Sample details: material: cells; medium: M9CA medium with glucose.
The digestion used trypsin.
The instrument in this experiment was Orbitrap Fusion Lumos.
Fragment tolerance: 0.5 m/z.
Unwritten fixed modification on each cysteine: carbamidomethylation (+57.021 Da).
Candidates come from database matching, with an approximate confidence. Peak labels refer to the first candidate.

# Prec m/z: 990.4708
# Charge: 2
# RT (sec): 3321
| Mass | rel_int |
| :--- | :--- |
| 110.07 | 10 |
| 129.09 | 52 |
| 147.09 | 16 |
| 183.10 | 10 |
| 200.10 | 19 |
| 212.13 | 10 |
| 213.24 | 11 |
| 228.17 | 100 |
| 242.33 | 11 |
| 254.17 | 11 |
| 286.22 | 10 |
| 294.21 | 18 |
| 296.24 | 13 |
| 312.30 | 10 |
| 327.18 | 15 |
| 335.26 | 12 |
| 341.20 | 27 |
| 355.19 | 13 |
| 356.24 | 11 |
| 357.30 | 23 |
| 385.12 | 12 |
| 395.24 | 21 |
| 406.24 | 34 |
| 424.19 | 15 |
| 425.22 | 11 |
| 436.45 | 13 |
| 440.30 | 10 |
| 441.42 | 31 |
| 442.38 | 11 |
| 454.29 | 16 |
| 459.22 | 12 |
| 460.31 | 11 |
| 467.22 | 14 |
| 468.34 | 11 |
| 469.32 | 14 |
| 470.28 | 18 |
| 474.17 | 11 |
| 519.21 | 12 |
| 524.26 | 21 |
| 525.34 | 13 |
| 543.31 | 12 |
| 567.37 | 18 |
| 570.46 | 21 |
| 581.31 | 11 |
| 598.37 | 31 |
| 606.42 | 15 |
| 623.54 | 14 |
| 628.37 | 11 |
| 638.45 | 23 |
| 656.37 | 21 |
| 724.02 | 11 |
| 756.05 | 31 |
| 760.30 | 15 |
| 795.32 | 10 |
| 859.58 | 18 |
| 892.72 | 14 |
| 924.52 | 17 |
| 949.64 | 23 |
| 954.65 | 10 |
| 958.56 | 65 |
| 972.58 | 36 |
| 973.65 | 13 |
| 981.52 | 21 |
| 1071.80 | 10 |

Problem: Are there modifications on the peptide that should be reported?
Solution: Yes, the peptide is modified: oxidation on M16.

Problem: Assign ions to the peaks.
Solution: [(147.09, "y1"), (294.21, "y2"), (395.24, "y3"), (524.26, "y4"), (795.32, "y7"), (242.33, "b2"), (356.24, "b3"), (469.32, "b4"), (598.37, "b5"), (924.52, "b8"), (129.09, "y1-H2O"), (581.31, "b5-NH3"), (441.42, "a4"), (570.46, "a5"), (981.52, "p-H2O^2+")]

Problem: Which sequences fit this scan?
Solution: {"KLNIEPNDFNGDVETM(+15.99)K": 0.99}

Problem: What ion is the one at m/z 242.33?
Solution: m/z 242.33 corresponds to b2, i.e. the first 2 residues (KL), charge 1+.

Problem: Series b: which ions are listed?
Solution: b2, b3, b4, b5 and b8.

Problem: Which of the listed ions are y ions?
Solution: y1, y2, y3, y4 and y7.

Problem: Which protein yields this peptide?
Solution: Uncharacterized protein (SPN3US_0029, G5DEC2), residues 26 to 42.